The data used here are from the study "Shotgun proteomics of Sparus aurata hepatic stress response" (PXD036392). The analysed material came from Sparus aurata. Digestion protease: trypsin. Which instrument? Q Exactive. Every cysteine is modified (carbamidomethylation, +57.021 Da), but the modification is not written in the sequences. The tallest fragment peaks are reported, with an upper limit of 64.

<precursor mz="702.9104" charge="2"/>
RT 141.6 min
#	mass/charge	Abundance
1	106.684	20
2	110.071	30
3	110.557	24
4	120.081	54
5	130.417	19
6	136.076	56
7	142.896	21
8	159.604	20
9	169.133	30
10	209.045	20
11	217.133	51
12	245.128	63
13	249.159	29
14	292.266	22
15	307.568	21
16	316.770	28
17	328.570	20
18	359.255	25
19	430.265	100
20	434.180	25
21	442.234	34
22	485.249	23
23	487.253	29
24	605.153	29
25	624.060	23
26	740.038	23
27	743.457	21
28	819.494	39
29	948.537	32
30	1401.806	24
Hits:
#1 VPFLEIYIPSVK: 0.90
Chemical formula: C70H109N13O17 | Calculated monoisotopic mass: 1403.8064 Da | Share of listed intensity explained: 36% | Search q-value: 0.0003 | Residues whose order the peaks leave open: V1-L4, I6-I8, P9-K12
Identified fragments: y4 = 430.265, immonium Y = 136.076, immonium F = 120.081, y7 = 819.494, y8 = 948.537, a2 = 169.133, int. PFLE = 487.253